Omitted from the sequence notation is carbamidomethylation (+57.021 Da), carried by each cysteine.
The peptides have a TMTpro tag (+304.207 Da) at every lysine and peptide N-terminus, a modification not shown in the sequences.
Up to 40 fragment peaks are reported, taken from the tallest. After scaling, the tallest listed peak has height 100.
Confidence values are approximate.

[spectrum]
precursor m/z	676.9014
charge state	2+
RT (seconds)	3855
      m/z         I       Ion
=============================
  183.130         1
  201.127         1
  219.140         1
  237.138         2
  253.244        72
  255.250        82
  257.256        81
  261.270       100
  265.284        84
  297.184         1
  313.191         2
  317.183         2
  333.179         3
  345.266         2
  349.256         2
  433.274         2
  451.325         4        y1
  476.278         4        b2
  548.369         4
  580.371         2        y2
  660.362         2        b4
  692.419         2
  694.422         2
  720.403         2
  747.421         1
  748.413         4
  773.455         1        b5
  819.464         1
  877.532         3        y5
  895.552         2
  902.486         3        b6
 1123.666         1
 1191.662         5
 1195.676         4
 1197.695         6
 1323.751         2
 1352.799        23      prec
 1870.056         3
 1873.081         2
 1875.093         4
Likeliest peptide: GNPSLEK
Assignment confidence: good, 90%
Could also be: none
Mods: only the fixed ones; Elemental formula: C47[13C]14H103N11[15N]4O18; Calculated mass: 1351.7957 Da; Bond coverage: 4 of 6; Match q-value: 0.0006; From protein: HIRA-interacting protein 3 (Hirip3, G3I4I2); Residues: 460-466; Protein's organism: Cricetulus griseus; Residues the ladder does not order: G1-N2, P3-S4

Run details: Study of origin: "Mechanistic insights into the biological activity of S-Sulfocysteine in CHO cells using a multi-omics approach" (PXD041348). Sample organism: Cricetulus griseus. Conditions of this sample: run type: fraction series; strain: CHO-K1 GS; material: cells; extract: tryptic peptides, high pH reversed-phase fraction; fraction: fraction 3. Protease for the digest: trypsin. Source instrument: timsTOF Pro.